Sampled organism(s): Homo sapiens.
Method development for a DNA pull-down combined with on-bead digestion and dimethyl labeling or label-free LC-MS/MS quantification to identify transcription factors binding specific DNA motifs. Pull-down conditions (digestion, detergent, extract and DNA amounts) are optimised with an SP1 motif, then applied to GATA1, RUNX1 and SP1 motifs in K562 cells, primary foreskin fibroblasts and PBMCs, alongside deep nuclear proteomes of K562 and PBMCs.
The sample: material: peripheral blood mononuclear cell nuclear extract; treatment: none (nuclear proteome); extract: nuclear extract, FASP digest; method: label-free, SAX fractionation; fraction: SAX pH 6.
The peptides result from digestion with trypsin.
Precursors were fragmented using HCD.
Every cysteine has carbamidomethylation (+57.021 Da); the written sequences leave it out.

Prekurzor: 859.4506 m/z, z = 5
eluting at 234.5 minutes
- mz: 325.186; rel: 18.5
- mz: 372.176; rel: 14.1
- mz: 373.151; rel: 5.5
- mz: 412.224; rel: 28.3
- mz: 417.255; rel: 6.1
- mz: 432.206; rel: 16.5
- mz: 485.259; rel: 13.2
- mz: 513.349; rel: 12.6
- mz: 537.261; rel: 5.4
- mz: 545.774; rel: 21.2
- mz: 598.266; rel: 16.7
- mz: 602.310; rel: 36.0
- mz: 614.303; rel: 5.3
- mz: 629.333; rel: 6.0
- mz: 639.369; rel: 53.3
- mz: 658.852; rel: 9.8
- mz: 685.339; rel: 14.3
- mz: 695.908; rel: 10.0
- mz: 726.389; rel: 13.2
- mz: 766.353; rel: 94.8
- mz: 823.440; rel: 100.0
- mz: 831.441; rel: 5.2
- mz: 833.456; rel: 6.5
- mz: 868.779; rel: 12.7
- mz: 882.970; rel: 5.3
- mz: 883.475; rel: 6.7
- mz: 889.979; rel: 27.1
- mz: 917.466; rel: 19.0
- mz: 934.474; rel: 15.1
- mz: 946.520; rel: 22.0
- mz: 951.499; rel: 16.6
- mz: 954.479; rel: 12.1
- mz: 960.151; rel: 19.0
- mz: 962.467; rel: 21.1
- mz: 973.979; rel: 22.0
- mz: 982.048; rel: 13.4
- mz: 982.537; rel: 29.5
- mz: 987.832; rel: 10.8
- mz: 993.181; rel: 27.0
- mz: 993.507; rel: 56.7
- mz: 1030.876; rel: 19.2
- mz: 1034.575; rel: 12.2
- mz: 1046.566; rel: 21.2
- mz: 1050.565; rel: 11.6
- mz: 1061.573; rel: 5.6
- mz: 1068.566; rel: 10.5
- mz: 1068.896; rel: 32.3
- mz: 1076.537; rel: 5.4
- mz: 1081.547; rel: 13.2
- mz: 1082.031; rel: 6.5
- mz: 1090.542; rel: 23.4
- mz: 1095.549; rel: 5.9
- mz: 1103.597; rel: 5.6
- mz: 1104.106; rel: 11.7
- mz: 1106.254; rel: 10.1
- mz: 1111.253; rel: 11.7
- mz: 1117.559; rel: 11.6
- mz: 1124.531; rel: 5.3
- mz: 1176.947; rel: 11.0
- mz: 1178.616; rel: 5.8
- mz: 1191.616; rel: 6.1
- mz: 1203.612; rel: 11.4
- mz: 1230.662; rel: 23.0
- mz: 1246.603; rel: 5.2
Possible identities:
1) KPCPDPAPVQLIVQFLEQASKPSVNEQNQVQPPPDNKR (strong)
PTMs: only the fixed ones | Chemical formula: C188H302N54O59S | Theoretical neutral mass: 4292.2012 Da | Protein match: Integrator complex subunit 8 (INTS8, Q75QN2) | Position in protein: 40-77 | Protein's organism: Homo sapiens | Order not fixed by the main ion series: K1-D5, P6-A7, F15-A19, S20-K21, P22-N28, P34-D35, N36-R38
Assignments:
- mz: 325.186; rel: 18.5; annotation: int PVQ
- mz: 372.176; rel: 14.1; annotation: ?
- mz: 373.151; rel: 5.5; annotation: ?
- mz: 412.224; rel: 28.3; annotation: y(7)²⁺
- mz: 417.255; rel: 6.1; annotation: y(3)
- mz: 432.206; rel: 16.5; annotation: b(8)²⁺
- mz: 485.259; rel: 13.2; annotation: ?
- mz: 513.349; rel: 12.6; annotation: ?
- mz: 537.261; rel: 5.4; annotation: b(10)-NH3²⁺
- mz: 545.774; rel: 21.2; annotation: b(10)²⁺
- mz: 598.266; rel: 16.7; annotation: b(5)
- mz: 602.310; rel: 36.0; annotation: b(11)²⁺
- mz: 614.303; rel: 5.3; annotation: ?
- mz: 629.333; rel: 6.0; annotation: y(5)
- mz: 639.369; rel: 53.3; annotation: ?
- mz: 658.852; rel: 9.8; annotation: b(12)²⁺
- mz: 685.339; rel: 14.3; annotation: ?
- mz: 695.908; rel: 10.0; annotation: ?
- mz: 726.389; rel: 13.2; annotation: y(6)
- mz: 766.353; rel: 94.8; annotation: b(7)
- mz: 823.440; rel: 100.0; annotation: y(7)
- mz: 831.441; rel: 5.2; annotation: ?
- mz: 833.456; rel: 6.5; annotation: ?
- mz: 868.779; rel: 12.7; annotation: ?
- mz: 882.970; rel: 5.3; annotation: ?
- mz: 883.475; rel: 6.7; annotation: ?
- mz: 889.979; rel: 27.1; annotation: ?
- mz: 917.466; rel: 19.0; annotation: y(24)³⁺
- mz: 934.474; rel: 15.1; annotation: y(8)-NH3
- mz: 946.520; rel: 22.0; annotation: ?
- mz: 951.499; rel: 16.6; annotation: y(8)
- mz: 954.479; rel: 12.1; annotation: ?
- mz: 960.151; rel: 19.0; annotation: y(25)³⁺
- mz: 962.467; rel: 21.1; annotation: b(9)
- mz: 973.979; rel: 22.0; annotation: y(17)²⁺
- mz: 982.048; rel: 13.4; annotation: ?
- mz: 982.537; rel: 29.5; annotation: ?
- mz: 987.832; rel: 10.8; annotation: ?
- mz: 993.181; rel: 27.0; annotation: y(26)³⁺
- mz: 993.507; rel: 56.7; annotation: y(26)³⁺ M+1
- mz: 1030.876; rel: 19.2; annotation: y(27)³⁺
- mz: 1034.575; rel: 12.2; annotation: ?
- mz: 1046.566; rel: 21.2; annotation: ?
- mz: 1050.565; rel: 11.6; annotation: y(9)
- mz: 1061.573; rel: 5.6; annotation: ?
- mz: 1068.566; rel: 10.5; annotation: y(28)³⁺
- mz: 1068.896; rel: 32.3; annotation: y(28)³⁺ M+1
- mz: 1076.537; rel: 5.4; annotation: ?
- mz: 1081.547; rel: 13.2; annotation: y(19)²⁺
- mz: 1082.031; rel: 6.5; annotation: ?
- mz: 1090.542; rel: 23.4; annotation: b(10)
- mz: 1095.549; rel: 5.9; annotation: ?
- mz: 1103.597; rel: 5.6; annotation: ?
- mz: 1104.106; rel: 11.7; annotation: ?
- mz: 1106.254; rel: 10.1; annotation: ?
- mz: 1111.253; rel: 11.7; annotation: y(29)³⁺
- mz: 1117.559; rel: 11.6; annotation: ?
- mz: 1124.531; rel: 5.3; annotation: ?
- mz: 1176.947; rel: 11.0; annotation: ?
- mz: 1178.616; rel: 5.8; annotation: y(10)
- mz: 1191.616; rel: 6.1; annotation: ?
- mz: 1203.612; rel: 11.4; annotation: b(11)
- mz: 1230.662; rel: 23.0; annotation: ?
- mz: 1246.603; rel: 5.2; annotation: ?